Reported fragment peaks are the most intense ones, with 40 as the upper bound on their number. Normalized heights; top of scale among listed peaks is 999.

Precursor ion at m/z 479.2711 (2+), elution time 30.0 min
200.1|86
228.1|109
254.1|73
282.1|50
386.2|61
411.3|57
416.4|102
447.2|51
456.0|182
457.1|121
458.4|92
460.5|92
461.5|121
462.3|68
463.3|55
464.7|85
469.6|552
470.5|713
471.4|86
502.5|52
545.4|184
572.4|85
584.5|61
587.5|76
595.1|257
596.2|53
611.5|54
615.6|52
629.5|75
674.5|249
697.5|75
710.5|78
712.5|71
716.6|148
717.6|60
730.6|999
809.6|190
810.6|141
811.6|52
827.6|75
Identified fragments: 502.5 [y4+], 615.6 [y5+], 730.6 [y6+], 228.1 [b2+], 584.5 [b5+], 697.5 [b6+], 712.5 [y6-H2O+], 200.1 [a2+], 470.5 [prec-H2O++]
Assignment: LNDIQINK (0.90) or NINLEINK (0.10)
The fragments do not clearly separate these candidates.
Calculated monoisotopic mass: 956.5291 Da | Bond coverage: 5 of 7 | Cleavage: one end was not made by the enzyme | Residues whose order the peaks leave open: L1-N2, N7-K8

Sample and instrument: The study covers Mycoplasmoides genitalium G37 and Mycoplasma mycoides subsp. capri str. GM12. Experimental condition: strain: JCVI-Syn3A; material: membrane-enriched cell fraction; genotype: synthetic minimal genome; medium: SP4 medium with 3 mg/mL maltose; time: stationary phase; extract: trypsin/Lys-C digest, C18 cleanup. The protease used was trypsin. Tandem mass spectra were obtained on LTQ Orbitrap Velos Pro. Fragment masses are of low resolution, good to about 0.5 m/z.